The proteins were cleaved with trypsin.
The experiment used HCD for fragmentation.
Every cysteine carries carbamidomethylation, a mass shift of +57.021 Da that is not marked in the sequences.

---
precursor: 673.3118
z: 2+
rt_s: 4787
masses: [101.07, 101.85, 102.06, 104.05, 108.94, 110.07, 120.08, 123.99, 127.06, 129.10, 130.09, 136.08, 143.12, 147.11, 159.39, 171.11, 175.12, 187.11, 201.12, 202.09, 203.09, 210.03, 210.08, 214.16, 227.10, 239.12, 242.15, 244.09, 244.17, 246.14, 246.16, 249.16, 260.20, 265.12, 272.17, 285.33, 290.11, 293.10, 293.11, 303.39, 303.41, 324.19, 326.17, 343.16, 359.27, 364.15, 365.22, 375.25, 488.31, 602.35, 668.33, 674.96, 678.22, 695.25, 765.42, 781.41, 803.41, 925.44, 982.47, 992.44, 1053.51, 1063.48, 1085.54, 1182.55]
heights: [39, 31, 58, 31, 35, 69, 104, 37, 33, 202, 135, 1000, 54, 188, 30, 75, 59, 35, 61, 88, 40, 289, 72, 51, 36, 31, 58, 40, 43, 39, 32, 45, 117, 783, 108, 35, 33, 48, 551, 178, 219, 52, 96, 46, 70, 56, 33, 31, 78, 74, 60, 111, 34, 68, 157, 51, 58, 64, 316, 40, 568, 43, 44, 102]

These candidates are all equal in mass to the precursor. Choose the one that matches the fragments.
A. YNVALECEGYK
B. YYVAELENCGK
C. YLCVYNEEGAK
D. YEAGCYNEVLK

D
How many b and y ions match? 2 for A, 3 for B, 2 for C and 12 for D.

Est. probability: 99%
Assignments: {"E immonium": 102.06, "y1-18": 129.10, "y1-17": 130.09, "Y immonium": 136.08, "y1": 147.11, "internal NE": 244.09, "y2": 260.20, "a2": 265.12, "b2": 293.11, "internal NEV": 343.16, "y3": 359.27, "b3": 364.15, "y4": 488.31, "y5": 602.35, "y6": 765.42, "y7": 925.44, "y8": 982.47, "y9": 1053.51, "y10": 1182.55}